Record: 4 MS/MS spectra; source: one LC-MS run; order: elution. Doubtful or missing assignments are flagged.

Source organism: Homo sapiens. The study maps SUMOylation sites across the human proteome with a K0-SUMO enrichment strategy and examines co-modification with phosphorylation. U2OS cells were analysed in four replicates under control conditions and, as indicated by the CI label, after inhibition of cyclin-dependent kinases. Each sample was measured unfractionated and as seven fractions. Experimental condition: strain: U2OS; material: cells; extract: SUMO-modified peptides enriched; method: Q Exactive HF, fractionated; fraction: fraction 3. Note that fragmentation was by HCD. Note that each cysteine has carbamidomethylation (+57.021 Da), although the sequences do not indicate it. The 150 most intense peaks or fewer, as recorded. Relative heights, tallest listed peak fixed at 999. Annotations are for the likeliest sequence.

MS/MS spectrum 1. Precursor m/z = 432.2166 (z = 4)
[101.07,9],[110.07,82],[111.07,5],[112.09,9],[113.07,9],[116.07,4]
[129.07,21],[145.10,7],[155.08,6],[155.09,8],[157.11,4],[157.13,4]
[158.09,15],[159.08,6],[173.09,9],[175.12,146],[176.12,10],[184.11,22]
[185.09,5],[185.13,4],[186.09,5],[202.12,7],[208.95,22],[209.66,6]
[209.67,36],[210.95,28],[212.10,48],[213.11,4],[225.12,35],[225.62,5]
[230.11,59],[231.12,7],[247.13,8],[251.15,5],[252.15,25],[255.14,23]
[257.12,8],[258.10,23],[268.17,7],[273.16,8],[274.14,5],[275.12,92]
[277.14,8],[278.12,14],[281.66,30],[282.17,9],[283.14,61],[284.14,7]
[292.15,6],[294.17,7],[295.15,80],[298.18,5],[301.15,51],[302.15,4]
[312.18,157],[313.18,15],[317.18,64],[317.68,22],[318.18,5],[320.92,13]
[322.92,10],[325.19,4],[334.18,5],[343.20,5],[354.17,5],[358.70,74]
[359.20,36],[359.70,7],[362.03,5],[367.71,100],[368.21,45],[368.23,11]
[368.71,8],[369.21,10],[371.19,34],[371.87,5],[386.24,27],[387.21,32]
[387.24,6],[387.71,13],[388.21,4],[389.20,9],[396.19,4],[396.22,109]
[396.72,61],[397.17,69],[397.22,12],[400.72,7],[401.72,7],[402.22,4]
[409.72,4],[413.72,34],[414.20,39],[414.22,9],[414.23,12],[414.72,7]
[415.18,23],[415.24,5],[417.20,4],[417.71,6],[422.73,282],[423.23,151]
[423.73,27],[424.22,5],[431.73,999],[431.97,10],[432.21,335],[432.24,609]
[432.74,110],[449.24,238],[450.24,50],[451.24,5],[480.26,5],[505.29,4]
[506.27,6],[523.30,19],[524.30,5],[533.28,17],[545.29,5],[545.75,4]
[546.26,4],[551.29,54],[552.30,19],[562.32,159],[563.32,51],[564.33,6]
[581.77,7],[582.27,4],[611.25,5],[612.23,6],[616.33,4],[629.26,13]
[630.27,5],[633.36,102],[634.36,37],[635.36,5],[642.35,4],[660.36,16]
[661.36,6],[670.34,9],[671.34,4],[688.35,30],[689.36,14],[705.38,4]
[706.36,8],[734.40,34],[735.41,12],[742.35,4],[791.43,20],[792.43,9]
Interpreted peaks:
y1 +R 175.12
y2 +H 312.18
y3 +H 449.24
y3++ 225.12
y4 +L 562.32
y4++ 281.66
y5 +A 633.36
y5++ 317.18
y6 +T 734.40
y6++ 367.71
y7 +G 791.43
y7++ 396.22
y1-H2O 157.11
y1-NH3 158.09
y2-H2O 294.17
y2-NH3 295.15
y4-NH3 545.29
y5-NH3 616.33
y6-H2O++ 358.70
y7-H2O++ 387.21
y8-H2O++ 422.73
int(AG-CO) 101.07
int(AG) 129.07
int(TA-CO) 145.10
int(TA-H2O) 155.08
int(AL-CO) 157.13
int(GT) 159.08
int(TA) 173.09
int(AL) 185.13
int(AGT-H2O) 212.10
int(AGT) 230.11
int(HH-CO) 247.13
int(LH) 251.15
int(HH) 275.12
int(AGTA) 301.15
int(GTAL) 343.20
int(LHH) 388.21
int(TALH) 423.23
imm H 110.07
imm R-NH3 112.09
imm H iso1 111.07
y1 iso1 176.12
int(AGT-H2O) iso1 213.11
y3++ iso1 225.62
int(AGT) iso1 231.12
y4++ iso1 282.17
int(AGTA) iso1 302.15
y2 iso1 313.18
y5++ iso1 317.68
y5++ iso2 318.18
y6-H2O++ iso1 359.20
y6-H2O++ iso2 359.70
y6++ iso1 368.21
y6++ iso2 368.71
y7-H2O++ iso1 387.71
y7++ iso1 396.72
y7++ iso2 397.22
y3 iso1 450.24
y3 iso2 451.24
y4 iso1 563.32
y4 iso2 564.33
y5 iso1 634.36
y5 iso2 635.36
y6 iso1 735.41
y7 iso1 792.43
Best match: (ac)-GAGRDDLHAGTALHHR - 90%
Calculated mass: 1724.8455 Da
Mass error: -4.8 ppm
Protein: POU domain, class 3, transcription factor 3 (POU3F3, P20264)
Residues: 152-167

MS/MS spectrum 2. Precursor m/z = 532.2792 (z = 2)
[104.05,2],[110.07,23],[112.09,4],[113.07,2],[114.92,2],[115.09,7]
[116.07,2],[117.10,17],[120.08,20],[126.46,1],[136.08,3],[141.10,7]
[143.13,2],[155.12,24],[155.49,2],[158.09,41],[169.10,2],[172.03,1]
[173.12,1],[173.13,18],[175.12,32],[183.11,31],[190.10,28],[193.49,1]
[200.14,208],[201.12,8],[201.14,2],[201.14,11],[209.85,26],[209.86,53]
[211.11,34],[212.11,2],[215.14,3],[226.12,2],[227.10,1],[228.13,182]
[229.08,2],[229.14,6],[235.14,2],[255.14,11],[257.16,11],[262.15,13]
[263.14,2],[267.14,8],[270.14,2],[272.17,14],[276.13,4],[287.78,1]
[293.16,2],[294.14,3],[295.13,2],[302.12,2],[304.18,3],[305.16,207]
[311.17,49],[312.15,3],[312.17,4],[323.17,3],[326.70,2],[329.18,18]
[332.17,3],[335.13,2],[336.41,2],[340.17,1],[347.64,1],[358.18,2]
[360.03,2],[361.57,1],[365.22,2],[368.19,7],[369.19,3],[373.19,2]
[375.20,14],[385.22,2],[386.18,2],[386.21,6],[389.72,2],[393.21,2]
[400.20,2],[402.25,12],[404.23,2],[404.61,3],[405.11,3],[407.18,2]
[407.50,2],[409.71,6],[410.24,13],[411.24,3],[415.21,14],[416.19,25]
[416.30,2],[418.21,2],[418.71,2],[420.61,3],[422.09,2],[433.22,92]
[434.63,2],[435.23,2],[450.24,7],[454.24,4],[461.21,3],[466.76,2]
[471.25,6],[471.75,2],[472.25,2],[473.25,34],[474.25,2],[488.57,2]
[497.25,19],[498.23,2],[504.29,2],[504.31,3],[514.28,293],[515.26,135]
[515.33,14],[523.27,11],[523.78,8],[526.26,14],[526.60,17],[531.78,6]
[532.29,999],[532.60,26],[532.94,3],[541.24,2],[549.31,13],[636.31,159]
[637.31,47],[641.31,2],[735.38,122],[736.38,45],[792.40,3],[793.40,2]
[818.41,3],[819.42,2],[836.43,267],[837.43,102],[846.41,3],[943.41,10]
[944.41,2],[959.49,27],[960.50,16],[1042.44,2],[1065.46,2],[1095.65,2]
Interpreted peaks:
y1 +R 175.12
y2 +P 272.17
y3 +N 386.21
y4 +S 473.25
y5 +Y 636.31
y6 +V 735.38
y6++ 368.19
y7 +T 836.43
b2 +NL 228.13
b3 +T 329.18
y1-NH3 158.09
y2-NH3 255.14
y3-NH3 369.19
y7-H2O 818.41
y7-H2O++ 409.71
b2-NH3 211.11
b3-H2O 311.17
b3-NH3 312.15
b4-H2O 410.24
a2 200.14
precursor-H2O++ 523.27
int(TV-CO) 173.13
int(TV-H2O) 183.11
int(TV) 201.12
int(LT) 215.14
int(VY-CO) 235.14
int(VY) 263.14
imm R-NH3 112.09
imm Y 136.08
a2 iso1 201.14
b2-NH3 iso1 212.11
b2 iso1 229.14
b3-H2O iso1 312.17
b4-H2O iso1 411.24
y4 iso1 474.25
precursor-H2O++ iso1 523.78
y5 iso1 637.31
y6 iso1 736.38
y7-H2O iso1 819.42
y7 iso1 837.43
Best match: NLTVYSNPR - 99%
Calculated mass: 1062.5458 Da
Mass error: -1.8 ppm
Protein: Dual specificity tyrosine-phosphorylation-regulated kinase 1A (DYRK1A, Q13627)
Residues: 701-709

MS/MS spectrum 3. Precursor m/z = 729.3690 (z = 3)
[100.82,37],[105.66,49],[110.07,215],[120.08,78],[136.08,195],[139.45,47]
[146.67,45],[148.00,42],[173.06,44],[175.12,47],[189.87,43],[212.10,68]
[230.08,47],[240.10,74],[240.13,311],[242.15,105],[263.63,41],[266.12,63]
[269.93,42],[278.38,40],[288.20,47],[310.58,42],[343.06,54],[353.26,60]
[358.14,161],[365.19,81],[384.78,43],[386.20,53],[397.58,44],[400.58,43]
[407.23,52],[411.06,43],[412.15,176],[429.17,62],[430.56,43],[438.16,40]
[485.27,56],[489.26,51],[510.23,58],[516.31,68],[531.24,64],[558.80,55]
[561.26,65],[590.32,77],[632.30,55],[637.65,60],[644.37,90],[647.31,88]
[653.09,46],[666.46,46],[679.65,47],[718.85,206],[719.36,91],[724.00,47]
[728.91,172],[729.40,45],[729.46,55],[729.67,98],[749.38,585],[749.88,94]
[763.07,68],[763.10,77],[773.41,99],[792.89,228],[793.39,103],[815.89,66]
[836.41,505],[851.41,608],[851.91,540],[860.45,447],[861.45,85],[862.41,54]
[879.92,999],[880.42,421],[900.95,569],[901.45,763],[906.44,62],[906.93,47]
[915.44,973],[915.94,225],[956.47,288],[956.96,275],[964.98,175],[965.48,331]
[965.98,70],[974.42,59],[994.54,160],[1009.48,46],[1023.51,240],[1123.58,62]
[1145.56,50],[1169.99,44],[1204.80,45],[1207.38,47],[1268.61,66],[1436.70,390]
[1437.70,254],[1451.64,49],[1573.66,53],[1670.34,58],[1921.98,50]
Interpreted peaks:
y1 +R 175.12
y2 +L 288.20
y4 +DI 516.31
y5 +Q 644.37
y6 +E 773.41
y7 +S 860.45
y8 +Y 1023.51
y11 +GST 1268.61
y13 +PA 1436.70
y13++ 718.85
y15++ +GH 815.89
y16++ +A 851.41
y17++ +V 900.95
y18++ +Q 964.98
b4 386.20
b5 +V 485.27
y18-NH3++ 956.47
b3-H2O 240.13
b10-NH3 901.45
b13-H2O 1145.56
int(LQ) 242.15
int(AGH) 266.12
int(VAGH) 365.19
imm H 110.07
imm Y 136.08
y13++ iso1 719.36
y16++ iso1 851.91
y7 iso1 861.45
y18-NH3++ iso1 956.96
y18++ iso1 965.48
y18++ iso2 965.98
y13 iso1 1437.70
Best match: GSLQVAGHPAGSTYSEQDILR - 99%
Calculated mass: 2185.0764 Da
Mass error: +4.0 ppm
Protein: Autism susceptibility gene 2 protein (AUTS2, Q8WXX7)
Residues: 475-495

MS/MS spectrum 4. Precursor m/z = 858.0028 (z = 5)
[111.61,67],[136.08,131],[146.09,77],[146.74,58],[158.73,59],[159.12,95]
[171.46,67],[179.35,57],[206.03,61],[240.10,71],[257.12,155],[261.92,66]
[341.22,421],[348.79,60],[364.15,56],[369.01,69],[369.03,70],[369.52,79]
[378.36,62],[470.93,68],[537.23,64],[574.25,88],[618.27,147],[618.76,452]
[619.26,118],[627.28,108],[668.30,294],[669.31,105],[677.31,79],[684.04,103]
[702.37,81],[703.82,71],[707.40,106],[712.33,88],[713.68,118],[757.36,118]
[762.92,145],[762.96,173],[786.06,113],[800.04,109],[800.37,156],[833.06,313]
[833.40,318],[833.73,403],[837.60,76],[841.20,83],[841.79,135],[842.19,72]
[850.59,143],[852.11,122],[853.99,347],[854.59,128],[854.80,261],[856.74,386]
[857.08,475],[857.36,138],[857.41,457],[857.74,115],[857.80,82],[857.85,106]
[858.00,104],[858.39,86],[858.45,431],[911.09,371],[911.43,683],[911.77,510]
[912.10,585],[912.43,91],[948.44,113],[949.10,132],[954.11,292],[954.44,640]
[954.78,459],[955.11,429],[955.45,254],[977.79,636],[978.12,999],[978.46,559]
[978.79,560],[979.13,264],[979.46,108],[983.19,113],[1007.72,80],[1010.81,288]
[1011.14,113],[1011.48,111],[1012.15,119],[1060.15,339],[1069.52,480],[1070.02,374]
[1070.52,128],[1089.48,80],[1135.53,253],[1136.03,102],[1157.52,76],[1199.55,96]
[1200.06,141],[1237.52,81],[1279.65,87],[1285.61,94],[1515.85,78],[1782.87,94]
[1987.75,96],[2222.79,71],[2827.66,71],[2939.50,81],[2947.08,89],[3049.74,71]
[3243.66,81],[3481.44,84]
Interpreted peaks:
y3 +PPK 341.22
y21++ 1069.52
y23++ +EM 1199.55
y23+++ 800.04
y24+++ +V 833.06
y26+++ +YA 911.09
y27+++ +E 954.11
y28+++ +A 977.79
y29+++ +V 1010.81
precursor-NH3^5 854.59
int(AEY) 364.15
imm Y 136.08
y23+++ iso1 800.37
y24+++ iso1 833.40
y24+++ iso2 833.73
precursor-NH3^5 iso1 854.80
y26+++ iso1 911.43
y26+++ iso2 911.77
y26+++ iso3 912.10
y27+++ iso1 954.44
y27+++ iso2 954.78
y27+++ iso3 955.11
y28+++ iso1 978.12
y28+++ iso2 978.46
y28+++ iso3 978.79
y29+++ iso1 1011.14
y29+++ iso2 1011.48
y21++ iso1 1070.02
y21++ iso2 1070.52
y23++ iso1 1200.06
Best match: SSSTKVKDEYMVAEYAVEMPHSSVGGSHLEDASGEIHPPK - 60%